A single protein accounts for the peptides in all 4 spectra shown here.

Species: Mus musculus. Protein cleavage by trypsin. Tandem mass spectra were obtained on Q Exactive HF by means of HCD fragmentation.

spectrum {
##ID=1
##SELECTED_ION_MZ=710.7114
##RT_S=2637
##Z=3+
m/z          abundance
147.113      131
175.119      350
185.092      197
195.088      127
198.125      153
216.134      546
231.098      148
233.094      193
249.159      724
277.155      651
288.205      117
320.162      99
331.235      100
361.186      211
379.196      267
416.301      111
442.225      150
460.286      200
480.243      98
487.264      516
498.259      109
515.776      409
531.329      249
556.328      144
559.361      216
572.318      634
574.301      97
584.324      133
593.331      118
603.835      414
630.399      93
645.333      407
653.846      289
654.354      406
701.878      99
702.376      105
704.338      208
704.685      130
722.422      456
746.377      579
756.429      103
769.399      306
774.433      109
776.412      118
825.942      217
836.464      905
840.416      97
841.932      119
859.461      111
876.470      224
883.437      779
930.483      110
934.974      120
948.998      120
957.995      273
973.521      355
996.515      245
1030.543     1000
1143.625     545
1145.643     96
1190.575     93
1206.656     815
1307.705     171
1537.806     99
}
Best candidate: SKYTLTETPLLHTAQEAAR
Confidence in the match: 99%
Explained peaks: {"y11": 1206.656, "y8": 883.437, "y7": 746.377, "b2": 216.134, "y11++": 603.835, "y6": 645.333, "y12++": 654.354, "y1": 175.119, "y14++": 769.399, "y17++": 957.995, "b3": 379.196, "y9": 996.515, "y16++": 876.470, "y15++": 825.942, "b3-H2O": 361.186, "y12": 1307.705, "b2-H2O": 198.125, "y8++": 442.225, "int(TE)": 231.098, "y17-H2O++": 948.998, "b5": 593.331, "y14": 1537.806, "b4": 480.243, "y5": 574.301}

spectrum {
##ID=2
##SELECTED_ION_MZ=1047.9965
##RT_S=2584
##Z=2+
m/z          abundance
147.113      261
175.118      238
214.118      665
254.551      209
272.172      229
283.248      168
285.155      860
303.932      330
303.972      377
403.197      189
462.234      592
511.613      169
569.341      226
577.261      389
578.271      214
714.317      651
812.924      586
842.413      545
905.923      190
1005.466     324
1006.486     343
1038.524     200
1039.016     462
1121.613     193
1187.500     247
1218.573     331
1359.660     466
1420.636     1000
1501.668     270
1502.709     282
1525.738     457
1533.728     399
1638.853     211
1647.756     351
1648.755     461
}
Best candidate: VNAYNLSDNVYKHDWEK
Confidence in the match: 99%
Explained peaks: {"y11": 1420.636, "b3": 285.155, "b2": 214.118, "y5": 714.317, "y3": 462.234, "y6": 842.413, "y13 13C": 1648.755, "y12": 1533.728, "y4": 577.261, "y13": 1647.756, "y9": 1218.573, "y7": 1005.466, "y1": 147.113, "y14++": 905.923}

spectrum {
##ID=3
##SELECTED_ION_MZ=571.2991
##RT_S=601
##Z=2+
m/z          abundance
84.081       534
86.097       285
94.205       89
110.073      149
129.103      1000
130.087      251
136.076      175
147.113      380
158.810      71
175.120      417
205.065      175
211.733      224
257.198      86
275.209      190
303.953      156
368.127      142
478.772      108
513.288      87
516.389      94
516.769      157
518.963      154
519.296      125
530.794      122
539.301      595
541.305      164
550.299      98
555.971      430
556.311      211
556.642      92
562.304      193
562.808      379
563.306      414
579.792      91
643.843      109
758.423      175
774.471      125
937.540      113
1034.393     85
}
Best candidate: M[Oxidation]GYEELKKK
Confidence in the match: 99%
Explained peaks: {"y1-H2O": 129.103, "precursor-CH4SO++": 539.301, "Imm-K-NH3": 84.081, "y1": 147.113, "Imm-L/I": 86.097, "y1-NH3": 130.087, "y2": 275.209, "Imm-Y": 136.076, "b2": 205.065, "b3": 368.127, "y6": 774.471, "y7": 937.540, "y4": 516.389, "y2-H2O": 257.198}

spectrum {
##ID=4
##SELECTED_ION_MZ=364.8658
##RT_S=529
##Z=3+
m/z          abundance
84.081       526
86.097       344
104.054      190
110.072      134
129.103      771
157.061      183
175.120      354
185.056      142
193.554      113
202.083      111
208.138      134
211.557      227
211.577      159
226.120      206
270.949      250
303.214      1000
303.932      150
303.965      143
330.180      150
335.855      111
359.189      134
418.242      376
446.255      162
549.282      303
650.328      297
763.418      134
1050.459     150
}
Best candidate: SNKLTMDKR
Confidence in the match: 99%
Explained peaks: {"y2": 303.214, "Imm-K-NH3": 84.081, "y3": 418.242, "y1": 175.120, "Imm-L/I": 86.097, "y4": 549.282, "y5": 650.328, "Imm-M": 104.054, "y7++": 446.255, "b3": 330.180, "b2-NH3": 185.056, "precursor-NH3+++": 359.189, "y6": 763.418, "b2": 202.083, "y8+++": 335.855}

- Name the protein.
  Nebulin (Neb, A0A571BF58).